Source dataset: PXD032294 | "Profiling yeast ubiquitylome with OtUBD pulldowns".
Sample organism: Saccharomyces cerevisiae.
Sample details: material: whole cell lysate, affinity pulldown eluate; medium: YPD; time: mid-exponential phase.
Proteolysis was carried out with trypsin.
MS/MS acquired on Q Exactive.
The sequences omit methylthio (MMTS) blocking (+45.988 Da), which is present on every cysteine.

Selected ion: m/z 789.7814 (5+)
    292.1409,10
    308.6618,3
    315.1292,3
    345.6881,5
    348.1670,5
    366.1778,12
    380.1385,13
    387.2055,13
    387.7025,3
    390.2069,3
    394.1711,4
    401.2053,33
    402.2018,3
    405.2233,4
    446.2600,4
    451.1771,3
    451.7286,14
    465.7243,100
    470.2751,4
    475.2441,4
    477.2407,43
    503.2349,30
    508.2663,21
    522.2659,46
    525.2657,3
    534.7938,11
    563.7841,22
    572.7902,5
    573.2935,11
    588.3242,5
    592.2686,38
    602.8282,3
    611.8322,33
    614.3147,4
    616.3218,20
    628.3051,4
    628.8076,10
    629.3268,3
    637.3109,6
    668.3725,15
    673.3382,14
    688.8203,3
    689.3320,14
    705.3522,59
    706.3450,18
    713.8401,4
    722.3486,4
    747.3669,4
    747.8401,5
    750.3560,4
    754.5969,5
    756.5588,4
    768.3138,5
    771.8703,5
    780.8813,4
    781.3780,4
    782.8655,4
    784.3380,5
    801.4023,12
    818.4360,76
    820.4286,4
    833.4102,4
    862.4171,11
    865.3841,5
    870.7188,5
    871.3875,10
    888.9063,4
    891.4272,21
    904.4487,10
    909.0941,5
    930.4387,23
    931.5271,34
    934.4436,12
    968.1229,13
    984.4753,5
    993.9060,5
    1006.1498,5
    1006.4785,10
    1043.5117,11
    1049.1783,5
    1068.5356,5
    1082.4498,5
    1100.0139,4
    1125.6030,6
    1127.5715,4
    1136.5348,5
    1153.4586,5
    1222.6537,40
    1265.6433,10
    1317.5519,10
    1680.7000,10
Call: HDLHLGQELTESTVNHTNHSDDELPGHLLLDSGASR [99%]
Chemical formula: C165H258N52O61; Precursor mass error: +0.5 ppm; Share of listed intensity explained: 72%; Bonds covered: 22 of 35; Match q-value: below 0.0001; Stretches of unproven order: H1-L3, T13-V14, N15-H19, S20-E23, G33-R36
Peak annotations:
mz,ion
292.1409,int. PGH
308.6618,b(5) 2+
315.1292,int. GQE
348.1670,b(3)-H2O
366.1778,b(3)
390.2069,y(4)
401.2053,b(7) 2+
405.2233,int. LPGH
465.7243,b(8) 2+
475.2441,a(4)
477.2407,y(5)
503.2349,b(4)
522.2659,b(9) 2+
534.7938,y(10) 2+
563.7841,b(10)-H2O 2+
572.7902,b(10) 2+
588.3242,a(5)
592.2686,y(6)
602.8282,y(12)-H2O 2+
611.8322,y(12) 2+
616.3218,b(5)
628.3051,b(11)-H2O 2+
628.8076,b(11)-NH3 2+
637.3109,b(11) 2+
668.3725,y(13) 2+
673.3382,b(6)
705.3522,y(7)
722.3486,b(13)-H2O 2+
771.8703,b(14)-H2O 2+
780.8813,b(14) 2+
781.3780,b(14) 2+ 13C
801.4023,b(7)
818.4360,y(8)
862.4171,y(24) 3+
870.7188,b(23) 3+
891.4272,y(17) 2+
930.4387,b(8)
931.5271,y(9)
934.4436,y(26) 3+
968.1229,y(27) 3+
1043.5117,b(9)
1125.6030,y(11)
1222.6537,y(12)